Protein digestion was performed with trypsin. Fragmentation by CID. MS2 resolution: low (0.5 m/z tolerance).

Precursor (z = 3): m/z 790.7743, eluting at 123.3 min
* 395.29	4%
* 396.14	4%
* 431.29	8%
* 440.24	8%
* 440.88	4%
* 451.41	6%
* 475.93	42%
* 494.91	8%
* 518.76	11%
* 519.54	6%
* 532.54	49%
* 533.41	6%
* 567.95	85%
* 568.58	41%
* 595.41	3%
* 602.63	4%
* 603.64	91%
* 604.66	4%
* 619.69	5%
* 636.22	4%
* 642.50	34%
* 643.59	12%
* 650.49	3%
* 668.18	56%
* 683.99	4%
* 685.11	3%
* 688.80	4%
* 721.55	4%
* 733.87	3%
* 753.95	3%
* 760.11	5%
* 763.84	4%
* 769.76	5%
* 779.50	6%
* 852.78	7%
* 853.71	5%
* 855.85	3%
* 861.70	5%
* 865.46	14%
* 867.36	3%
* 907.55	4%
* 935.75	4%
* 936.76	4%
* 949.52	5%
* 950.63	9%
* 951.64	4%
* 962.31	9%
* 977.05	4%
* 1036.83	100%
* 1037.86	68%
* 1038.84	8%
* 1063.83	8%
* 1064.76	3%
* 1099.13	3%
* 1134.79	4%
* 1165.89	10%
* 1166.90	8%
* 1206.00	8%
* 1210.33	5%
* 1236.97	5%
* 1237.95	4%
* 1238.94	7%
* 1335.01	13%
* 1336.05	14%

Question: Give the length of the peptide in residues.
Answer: 21 residues long.

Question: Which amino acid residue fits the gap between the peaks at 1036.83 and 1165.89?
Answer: The residue mass of glutamate (E) is 129.04, which matches the gap of 129.06.

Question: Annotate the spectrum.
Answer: 642.50 (y6) | 852.78 (y8 +PL) | 1036.83 (y10 +PS) | 518.76 (y10++) | 1165.89 (y11 +E) | 1236.97 (y12 +A) | 650.49 (b3 +(+304.21)-DVM) | 721.55 (b4 +A) | 950.63 (b7 +SAA) | 475.93 (b7++) | 1063.83 (b8 +L) | 532.54 (b8++) | 1134.79 (b9 +A) | 1206.00 (b10 +A) | 603.64 (b10++) | 1335.01 (b11 +E) | 668.18 (b11++) | 760.11 (b13++ +PS) | 865.46 (b15++ +PL) | 643.59 (y6 isotope) | 853.71 (y8 isotope) | 951.64 (b7 isotope) | 1037.86 (y10 isotope) | 1064.76 (b8 isotope) | 1166.90 (y11 isotope) | 1237.95 (y12 isotope)

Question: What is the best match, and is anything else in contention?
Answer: (+304.21)-DVMASAALAAEPSPLPGSLIR (99%)

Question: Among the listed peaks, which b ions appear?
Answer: b3, b4, b7, b8, b9, b10, b11, b13 and b15.

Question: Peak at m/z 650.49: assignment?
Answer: The signal at m/z 650.49 corresponds to b3, namely the first 3 residues (DVM), charge 1+.

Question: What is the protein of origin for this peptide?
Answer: 40S small subunit processome assembly factor 1 (FSAF1, Q8NDD1), residues 61 to 81.